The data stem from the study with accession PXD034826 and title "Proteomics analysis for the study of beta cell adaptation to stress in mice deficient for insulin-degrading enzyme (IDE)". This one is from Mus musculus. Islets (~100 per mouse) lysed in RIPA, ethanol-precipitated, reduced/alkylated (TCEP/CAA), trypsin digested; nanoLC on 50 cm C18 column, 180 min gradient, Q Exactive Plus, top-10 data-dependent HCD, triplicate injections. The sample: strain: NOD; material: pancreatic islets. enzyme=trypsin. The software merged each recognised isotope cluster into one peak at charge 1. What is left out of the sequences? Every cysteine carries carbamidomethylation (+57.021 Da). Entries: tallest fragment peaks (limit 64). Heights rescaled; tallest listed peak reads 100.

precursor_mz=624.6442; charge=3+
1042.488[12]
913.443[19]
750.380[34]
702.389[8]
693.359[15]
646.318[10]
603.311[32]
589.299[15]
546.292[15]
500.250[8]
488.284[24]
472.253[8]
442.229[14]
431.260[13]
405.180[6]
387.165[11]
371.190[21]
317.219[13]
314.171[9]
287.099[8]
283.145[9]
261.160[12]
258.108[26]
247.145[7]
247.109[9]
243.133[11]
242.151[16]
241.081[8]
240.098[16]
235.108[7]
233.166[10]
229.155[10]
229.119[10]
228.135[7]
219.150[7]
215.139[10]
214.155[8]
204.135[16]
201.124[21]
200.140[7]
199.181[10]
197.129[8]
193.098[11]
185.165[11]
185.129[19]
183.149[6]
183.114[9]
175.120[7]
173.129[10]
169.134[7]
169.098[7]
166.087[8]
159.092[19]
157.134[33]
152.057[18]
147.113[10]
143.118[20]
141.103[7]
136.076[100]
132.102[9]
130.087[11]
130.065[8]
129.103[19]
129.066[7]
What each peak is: no ion series assigned
Matches: unassigned